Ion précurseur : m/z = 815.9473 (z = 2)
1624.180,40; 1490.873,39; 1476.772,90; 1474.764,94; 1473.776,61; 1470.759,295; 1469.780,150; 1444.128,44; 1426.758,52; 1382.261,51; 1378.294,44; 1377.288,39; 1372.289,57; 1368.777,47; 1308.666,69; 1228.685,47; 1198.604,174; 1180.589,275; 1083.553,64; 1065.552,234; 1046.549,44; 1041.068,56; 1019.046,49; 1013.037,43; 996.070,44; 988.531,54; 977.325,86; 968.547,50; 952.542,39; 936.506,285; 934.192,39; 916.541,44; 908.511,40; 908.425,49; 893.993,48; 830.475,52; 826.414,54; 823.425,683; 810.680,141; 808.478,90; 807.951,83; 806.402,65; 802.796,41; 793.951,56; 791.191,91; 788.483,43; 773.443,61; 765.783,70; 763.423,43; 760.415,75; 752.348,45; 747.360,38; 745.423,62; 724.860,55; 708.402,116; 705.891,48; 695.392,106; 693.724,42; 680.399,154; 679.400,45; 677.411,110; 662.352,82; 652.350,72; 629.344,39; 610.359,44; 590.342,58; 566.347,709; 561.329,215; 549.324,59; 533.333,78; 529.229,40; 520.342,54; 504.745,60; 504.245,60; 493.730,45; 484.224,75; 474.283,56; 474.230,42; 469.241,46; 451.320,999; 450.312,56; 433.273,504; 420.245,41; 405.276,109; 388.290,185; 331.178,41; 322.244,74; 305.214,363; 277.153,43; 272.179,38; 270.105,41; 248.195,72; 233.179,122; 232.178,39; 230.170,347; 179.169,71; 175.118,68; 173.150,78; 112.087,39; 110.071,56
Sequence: [TMTpro]-QQFDLEN[Deamidated]K[TMTpro] (firm, 99%)
Modifications: a TMTpro tag on the N-terminus, deamidation on N7 and a TMTpro tag on K8
Calculated mass: 1629.8859 Da
Error: -3.6 ppm
Bond coverage: 7 of 7
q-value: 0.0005
Protein match: Phosphoglucomutase-1 (PGM1, P36871)
Position in protein: 173-180
Protein's organism: Homo sapiens
Order taken from the database: none
Interpreted peaks:
- 451.320: y1
- 566.347: y2
- 695.392: y3
- 808.478: y4
- 1198.604: y7
- 433.273: b1
- 561.329: b2
- 708.402: b3
- 823.425: b4
- 936.506: b5
- 1065.552: b6
- 1180.589: b7
- 549.324: y2-NH3
- 806.402: b4-NH3
- 405.276: a1
- 533.333: a2
- 680.399: a3
- 908.511: a5
- 504.245: internal-QFDL
- 305.214: intact tag

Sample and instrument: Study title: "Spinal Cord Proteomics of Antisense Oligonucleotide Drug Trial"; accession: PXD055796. Sample organism: Homo sapiens. Recorded for this sample: run type: fraction series; material: spinal cord tissue; extract: high-pH reversed-phase peptide fraction; fraction: 60. Digestion enzyme: trypsin. Fragmentation was carried out by HCD, with Orbitrap Astral as the instrument.